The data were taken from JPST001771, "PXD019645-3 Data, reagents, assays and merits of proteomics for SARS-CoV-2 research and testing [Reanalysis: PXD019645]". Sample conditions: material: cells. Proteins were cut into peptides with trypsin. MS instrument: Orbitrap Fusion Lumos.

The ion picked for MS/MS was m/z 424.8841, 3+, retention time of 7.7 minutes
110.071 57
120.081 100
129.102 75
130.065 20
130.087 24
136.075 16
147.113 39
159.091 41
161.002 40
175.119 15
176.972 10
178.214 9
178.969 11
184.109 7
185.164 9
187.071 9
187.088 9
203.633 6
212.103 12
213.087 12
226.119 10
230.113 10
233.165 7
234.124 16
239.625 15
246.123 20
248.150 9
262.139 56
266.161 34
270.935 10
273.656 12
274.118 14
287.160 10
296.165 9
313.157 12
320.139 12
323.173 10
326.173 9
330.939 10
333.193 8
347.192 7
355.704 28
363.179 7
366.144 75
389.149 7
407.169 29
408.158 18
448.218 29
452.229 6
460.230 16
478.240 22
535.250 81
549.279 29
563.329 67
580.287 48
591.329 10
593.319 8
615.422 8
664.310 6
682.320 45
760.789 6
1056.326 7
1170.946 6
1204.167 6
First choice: HKPDLFSWDK - firm, 99%
Modified residues: none
Chemical formula: C60H85N15O16
Precursor error: +0.5 ppm
Share of listed intensity explained: 58%
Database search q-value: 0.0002
Order not fixed by the main ion series: H1-K2, P3-D4
Marked peaks: y1+ at 147.113, y2+ at 262.139, y3+ at 448.218, y4+ at 535.250, y5+ at 682.320, b2+ at 266.161, b4+ at 478.240, b4++ at 239.625, b5+ at 591.329, b5++ at 296.165, y1-H2O+ at 129.102, y1-NH3+ at 130.087, y5-H2O+ at 664.310, b2-H2O+ at 248.150, b4-H2O+ at 460.230, b5-H2O++ at 287.160, a5+ at 563.329, internal PD at 213.087, internal SW-CO at 246.123, internal SW at 274.118, internal PDL at 326.173, immonium H at 110.071, immonium F at 120.081, immonium W at 159.091